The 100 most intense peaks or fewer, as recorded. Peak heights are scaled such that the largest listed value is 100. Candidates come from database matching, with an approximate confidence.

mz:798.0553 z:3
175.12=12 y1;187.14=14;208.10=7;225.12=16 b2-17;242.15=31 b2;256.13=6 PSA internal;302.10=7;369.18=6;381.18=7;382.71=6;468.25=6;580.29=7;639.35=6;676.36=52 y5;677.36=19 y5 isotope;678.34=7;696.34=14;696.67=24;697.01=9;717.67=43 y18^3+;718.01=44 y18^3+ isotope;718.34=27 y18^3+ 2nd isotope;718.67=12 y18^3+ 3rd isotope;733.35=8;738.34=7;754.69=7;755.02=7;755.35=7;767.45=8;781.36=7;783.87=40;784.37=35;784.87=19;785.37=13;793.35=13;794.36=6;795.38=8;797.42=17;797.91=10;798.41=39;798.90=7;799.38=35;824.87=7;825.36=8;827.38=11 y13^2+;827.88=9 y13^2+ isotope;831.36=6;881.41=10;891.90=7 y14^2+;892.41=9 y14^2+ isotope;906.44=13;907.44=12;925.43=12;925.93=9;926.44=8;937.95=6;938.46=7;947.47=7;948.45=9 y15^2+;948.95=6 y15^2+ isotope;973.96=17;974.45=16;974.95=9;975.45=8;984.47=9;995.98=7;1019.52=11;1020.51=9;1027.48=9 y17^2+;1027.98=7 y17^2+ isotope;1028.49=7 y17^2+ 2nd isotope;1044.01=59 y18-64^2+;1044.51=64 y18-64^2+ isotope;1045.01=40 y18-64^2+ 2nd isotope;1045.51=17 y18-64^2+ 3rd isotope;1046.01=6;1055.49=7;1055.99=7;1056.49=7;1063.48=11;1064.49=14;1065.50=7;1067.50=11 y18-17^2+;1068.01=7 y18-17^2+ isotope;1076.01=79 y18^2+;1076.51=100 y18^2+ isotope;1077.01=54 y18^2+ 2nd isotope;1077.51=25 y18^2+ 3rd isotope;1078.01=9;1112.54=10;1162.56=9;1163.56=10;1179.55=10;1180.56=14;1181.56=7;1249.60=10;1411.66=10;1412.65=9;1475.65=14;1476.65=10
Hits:
* LQPSALEHYATSM(+15.99)RDPAFWR | 99%
Calculated monoisotopic mass: 2391.1430 Da; Mass error: +0.4 ppm; Backbone bonds with an ion: 7 of 19; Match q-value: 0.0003; Source protein: Uncharacterized protein (100118565, A0A7M6UW47); Protein positions: 401-420; Organism: Nasonia vitripennis; Observed mass: 2391.144 Da; Order not shown by the fragments: L1-Q2, S4-A5, H8-D15, P16-W19

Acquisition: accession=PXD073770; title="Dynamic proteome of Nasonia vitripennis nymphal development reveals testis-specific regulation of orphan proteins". The sample under study is from Nasonia vitripennis. The protease used was trypsin. Mass spectrometer used: Q Exactive HF.